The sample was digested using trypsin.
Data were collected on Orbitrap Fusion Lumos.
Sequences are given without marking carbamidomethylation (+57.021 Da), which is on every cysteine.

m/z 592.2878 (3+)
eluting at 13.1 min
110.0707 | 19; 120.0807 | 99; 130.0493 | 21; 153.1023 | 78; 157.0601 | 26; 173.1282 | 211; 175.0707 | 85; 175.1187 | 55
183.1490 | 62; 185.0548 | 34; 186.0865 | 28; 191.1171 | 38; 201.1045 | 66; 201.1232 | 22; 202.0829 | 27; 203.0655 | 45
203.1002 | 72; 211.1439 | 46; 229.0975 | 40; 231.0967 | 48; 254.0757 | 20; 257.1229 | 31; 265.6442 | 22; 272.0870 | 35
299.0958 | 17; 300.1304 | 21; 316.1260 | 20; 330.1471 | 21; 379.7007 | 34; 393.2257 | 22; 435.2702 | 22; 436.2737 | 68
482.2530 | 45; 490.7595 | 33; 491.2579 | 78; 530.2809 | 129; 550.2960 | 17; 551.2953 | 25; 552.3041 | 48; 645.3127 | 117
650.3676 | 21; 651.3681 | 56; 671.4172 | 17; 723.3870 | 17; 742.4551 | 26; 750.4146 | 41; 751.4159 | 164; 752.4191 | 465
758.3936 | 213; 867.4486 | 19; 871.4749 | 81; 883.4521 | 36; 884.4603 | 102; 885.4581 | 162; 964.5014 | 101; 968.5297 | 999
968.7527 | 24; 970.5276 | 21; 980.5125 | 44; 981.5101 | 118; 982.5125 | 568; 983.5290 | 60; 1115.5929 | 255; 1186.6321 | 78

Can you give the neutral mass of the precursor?
From (m/z − 1.00728) × 3 we get 1773.842 Da.

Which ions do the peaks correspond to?
175.12 [y1 +R] | 393.23 [y3 +FA] | 530.28 [y4 +H] | 265.64 [y4^2+] | 645.31 [y5 +D] | 758.39 [y6 +L] | 379.70 [y6^2+] | 871.47 [y7 +I] | 968.53 [y8 +P] | 1115.59 [y9 +F] | 1186.63 [y10 +A] | 203.07 [b2 +DS] | 185.05 [b2-H2O] | 272.09 [b3-H2O] | 175.07 [a2] | 183.15 [internal-PI-CO] | 186.09 [internal-NA] | 202.08 [internal-SN] | 211.14 [internal-PI] | 257.12 [internal-NAA] | 300.13 [internal-NNA] | 316.13 [internal-SNN] | 110.07 [immonium H] | 120.08 [immonium F]

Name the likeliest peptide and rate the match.
1. DSSNNAAFPILDHFAR | 99%

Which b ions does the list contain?
b2.

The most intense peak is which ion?
m/z 968.5297 is identified as y8, representing the last 8 residues (PILDHFAR), charge 1+.

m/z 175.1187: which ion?
The ion y1 gives the peak at m/z 175.1187; it corresponds to the last residue (R), charge 1+.